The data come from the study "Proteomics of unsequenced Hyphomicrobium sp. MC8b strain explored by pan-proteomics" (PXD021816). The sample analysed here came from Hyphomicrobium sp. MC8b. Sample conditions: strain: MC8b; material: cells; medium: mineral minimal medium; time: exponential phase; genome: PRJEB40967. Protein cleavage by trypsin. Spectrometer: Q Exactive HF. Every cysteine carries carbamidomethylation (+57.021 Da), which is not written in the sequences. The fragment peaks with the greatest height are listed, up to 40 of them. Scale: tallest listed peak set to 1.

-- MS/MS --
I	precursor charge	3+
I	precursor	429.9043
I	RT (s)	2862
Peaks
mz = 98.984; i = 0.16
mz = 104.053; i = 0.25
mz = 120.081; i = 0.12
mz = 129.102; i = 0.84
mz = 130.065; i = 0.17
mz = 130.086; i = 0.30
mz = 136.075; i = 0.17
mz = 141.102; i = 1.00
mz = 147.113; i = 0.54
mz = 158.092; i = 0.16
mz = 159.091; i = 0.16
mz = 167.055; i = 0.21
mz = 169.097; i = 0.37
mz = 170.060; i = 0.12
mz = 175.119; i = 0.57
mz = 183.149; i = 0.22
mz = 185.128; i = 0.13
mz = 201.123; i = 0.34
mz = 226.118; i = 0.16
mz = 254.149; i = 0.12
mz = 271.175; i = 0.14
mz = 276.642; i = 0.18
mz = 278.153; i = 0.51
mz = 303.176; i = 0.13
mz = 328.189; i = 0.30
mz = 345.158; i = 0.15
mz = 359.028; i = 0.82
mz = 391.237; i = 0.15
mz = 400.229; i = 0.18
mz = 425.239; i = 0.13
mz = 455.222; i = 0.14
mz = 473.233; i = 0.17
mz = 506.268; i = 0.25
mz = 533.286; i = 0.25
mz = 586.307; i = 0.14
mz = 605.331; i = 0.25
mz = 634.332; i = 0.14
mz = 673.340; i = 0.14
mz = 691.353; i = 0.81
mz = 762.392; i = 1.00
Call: AKDGTPLVDIMK
Confidence in the match: 99%
Modified residues: none
Precursor mass error: +0.5 ppm
Intensity explained: 33%
Residues whose order the peaks leave open: A1-T5, P6-L7
Assignments:
104.053 → immonium M
129.102 → y1-H2O+
130.086 → y1-NH3+
147.113 → y1+
276.642 → b6-H2O++
278.153 → y2+
328.189 → internal-LVD
391.237 → y3+
425.239 → internal-PLVD
455.222 → b5-H2O+
473.233 → b5+
506.268 → y4+
605.331 → y5+